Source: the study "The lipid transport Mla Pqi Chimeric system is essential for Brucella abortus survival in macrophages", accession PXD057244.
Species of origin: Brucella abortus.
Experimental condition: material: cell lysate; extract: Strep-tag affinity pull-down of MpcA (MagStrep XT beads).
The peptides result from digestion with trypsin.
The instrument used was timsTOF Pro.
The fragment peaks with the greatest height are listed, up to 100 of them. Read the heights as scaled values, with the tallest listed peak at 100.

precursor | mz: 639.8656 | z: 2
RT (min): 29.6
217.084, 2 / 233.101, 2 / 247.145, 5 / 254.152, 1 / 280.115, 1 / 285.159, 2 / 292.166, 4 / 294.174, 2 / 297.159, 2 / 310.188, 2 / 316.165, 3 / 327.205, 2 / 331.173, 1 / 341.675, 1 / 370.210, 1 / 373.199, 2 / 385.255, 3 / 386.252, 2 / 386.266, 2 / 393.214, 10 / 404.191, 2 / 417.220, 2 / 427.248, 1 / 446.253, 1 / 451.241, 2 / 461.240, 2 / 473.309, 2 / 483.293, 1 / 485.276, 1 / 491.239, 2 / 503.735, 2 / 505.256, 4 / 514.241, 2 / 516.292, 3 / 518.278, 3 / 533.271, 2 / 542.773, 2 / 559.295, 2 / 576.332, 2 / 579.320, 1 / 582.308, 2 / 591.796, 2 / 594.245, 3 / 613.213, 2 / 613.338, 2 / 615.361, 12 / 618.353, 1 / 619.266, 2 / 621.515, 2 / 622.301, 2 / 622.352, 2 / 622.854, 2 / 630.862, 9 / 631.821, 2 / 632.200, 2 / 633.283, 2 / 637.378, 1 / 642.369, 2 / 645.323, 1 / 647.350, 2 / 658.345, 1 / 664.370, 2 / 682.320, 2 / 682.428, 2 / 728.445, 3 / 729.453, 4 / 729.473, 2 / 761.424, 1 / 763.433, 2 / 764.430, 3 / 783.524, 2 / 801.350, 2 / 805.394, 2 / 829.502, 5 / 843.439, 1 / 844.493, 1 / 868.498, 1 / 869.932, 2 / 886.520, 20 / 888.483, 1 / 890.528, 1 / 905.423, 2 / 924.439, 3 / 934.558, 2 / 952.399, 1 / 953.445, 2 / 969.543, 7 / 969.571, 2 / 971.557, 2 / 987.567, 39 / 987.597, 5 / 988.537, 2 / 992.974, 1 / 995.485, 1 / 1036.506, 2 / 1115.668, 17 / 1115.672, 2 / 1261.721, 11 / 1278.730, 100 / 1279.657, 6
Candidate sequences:
1. YKTGTIVMPIR | confident
PTMs: none
Theoretical neutral mass: 1277.7166 Da
Error: +0.1 ppm
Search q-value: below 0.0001
Source protein: Lipoprotein, hypothetical (BruAb1_0508, Q57EN5)
Position in protein: 121-131
Organism: Brucella abortus
What each peak is: 292.166 -> b2+, 385.255 -> y3+, 393.214 -> b3+, 485.276 -> y9-H2O++, 516.292 -> y4+, 533.271 -> b5-H2O+, 615.361 -> y5+, 630.862 -> precursor-H2O++, 647.350 -> b6-NH3+, 664.370 -> b6+, 728.445 -> y6+, 763.433 -> b7+, 829.502 -> y7+, 868.498 -> y8-H2O+, 886.520 -> y8+, 969.543 -> y9-H2O+, 987.567 -> y9+, 1115.668 -> y10+, 1278.730 -> precursor+